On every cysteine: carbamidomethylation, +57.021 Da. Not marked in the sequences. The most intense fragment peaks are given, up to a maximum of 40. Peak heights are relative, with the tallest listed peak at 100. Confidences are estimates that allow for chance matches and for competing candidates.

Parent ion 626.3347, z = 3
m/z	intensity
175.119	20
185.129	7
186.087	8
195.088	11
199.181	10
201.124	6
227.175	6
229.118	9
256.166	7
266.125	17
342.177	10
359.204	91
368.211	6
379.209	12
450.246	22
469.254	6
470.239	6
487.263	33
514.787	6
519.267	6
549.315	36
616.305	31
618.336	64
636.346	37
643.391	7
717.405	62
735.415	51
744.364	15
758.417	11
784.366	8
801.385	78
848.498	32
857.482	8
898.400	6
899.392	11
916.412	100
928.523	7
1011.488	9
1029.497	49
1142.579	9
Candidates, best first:
* GHALAVSVILDGQEQPSR: 99%
PTMs: none; Elemental formula: C80H133N25O27; Bonds covered: 15 of 17; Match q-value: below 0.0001; From protein: SH3, type 3 domain protein (Pden_0401, A1AZ21); Protein positions: 179-196; Taxon: Paracoccus denitrificans
Identified fragments:
- y1, 175.119
- int. AL, 185.129
- int. GQ, 186.087
- b2, 195.088
- int. IL-CO, 199.181
- int. LD-CO, 201.124
- int. IL, 227.175
- int. LD, 229.118
- int. ALA, 256.166
- b3, 266.125
- y3-NH3, 342.177
- y3, 359.204
- b8++, 368.211
- b4, 379.209
- b5, 450.246
- y4-H2O, 469.254
- y4-NH3, 470.239
- y4, 487.263
- b6, 549.315
- y5, 616.305
- b7-H2O, 618.336
- b7, 636.346
- b8-H2O, 717.405
- b8, 735.415
- y6, 744.364
- y7-NH3, 784.366
- y7, 801.385
- b9, 848.498
- y8-H2O, 898.400
- y8-NH3, 899.392
- y8, 916.412
- y9-H2O, 1011.488
- y9, 1029.497
- y10, 1142.579

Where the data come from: Sample source (organism): Paracoccus denitrificans PD1222. Experimental condition: strain: PD1222; material: cells; time: mid-exponential phase; extract: SDS lysate, tryptic peptides (SP3). Proteolysis: trypsin. The instrument was Q Exactive.